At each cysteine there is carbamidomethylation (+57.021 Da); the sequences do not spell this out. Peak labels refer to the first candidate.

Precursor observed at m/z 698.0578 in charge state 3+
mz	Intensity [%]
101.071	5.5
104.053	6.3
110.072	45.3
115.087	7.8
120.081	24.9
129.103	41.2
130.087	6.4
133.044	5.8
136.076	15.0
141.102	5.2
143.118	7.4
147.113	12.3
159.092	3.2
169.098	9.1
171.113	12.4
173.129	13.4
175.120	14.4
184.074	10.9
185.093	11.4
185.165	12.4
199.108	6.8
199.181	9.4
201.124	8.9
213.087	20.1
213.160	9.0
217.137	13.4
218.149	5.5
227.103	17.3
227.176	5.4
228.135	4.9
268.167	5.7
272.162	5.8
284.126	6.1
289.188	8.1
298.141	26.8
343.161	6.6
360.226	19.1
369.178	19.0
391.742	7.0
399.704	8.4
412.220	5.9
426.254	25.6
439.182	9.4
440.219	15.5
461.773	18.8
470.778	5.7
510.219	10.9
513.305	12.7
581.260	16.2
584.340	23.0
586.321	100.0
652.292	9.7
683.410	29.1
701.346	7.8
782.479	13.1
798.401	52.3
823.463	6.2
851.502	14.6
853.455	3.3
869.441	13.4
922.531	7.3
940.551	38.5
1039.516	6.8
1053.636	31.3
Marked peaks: 147.113 y1 +K, 218.149 y2 +A, 289.188 y3 +A, 360.226 y4 +A, 586.321 y6 +PE, 701.346 y7 +D, 798.401 y8 +P, 399.704 y8++, 869.441 y9 +A, 513.305 b5, 584.340 b6 +A, 683.410 b7 +V, 782.479 b8 +V, 391.742 b8++, 940.551 b10 +SA, 470.778 b10++, 1053.636 b11 +L, 129.103 y1-H2O, 130.087 y1-NH3, 201.124 y2-NH3, 272.162 y3-NH3, 199.108 b4-NH3++, 851.502 b9-H2O, 426.254 b9-H2O++, 922.531 b10-H2O, 461.773 b10-H2O++, 141.102 internal-AP-CO, 143.118 internal-VA-CO, 169.098 internal-AP, 171.113 internal-VA, 185.093 internal-PD-CO, 185.165 internal-LV-CO, 213.087 internal-PD, 213.160 internal-LV, 227.103 internal-PE, 228.135 internal-GVA, 284.126 internal-APD, 298.141 internal-PEA, 343.161 internal-DGVA, 369.178 internal-PEAA, 439.182 internal-PDPE, 510.219 internal-PDPEA, 581.260 internal-PDPEAA
Candidates:
1) KLDGVAVVSALVAAPDPEAAAK (0.99)
Formula: C93H158N24O30; Theoretical neutral mass: 2091.1576 Da; Precursor error: -2.9 ppm; Explained intensity: 76%; Bond coverage: 14 of 21; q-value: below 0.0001; From protein: Thiamine-phosphate pyrophosphorylase (NCU11173, A7UVT5); Taxon: Neurospora crassa; Neutral mass: 2091.152 Da; Stretches of unproven order: K1-V5, S9-A10, V12-A13, P17-E18

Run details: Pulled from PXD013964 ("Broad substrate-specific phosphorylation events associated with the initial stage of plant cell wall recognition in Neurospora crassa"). The sample was sourced from Neurospora crassa. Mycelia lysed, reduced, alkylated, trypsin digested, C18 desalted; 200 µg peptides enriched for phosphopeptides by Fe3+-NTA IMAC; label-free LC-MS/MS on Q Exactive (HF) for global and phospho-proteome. Sample details: strain: FGSC 2489; genotype: wild type; medium: Vogel's salts, pre-grown on 2% sucrose; treatment: cellobiose; dose: 0.5%; time: 2 minute. Cleavage enzyme: trypsin.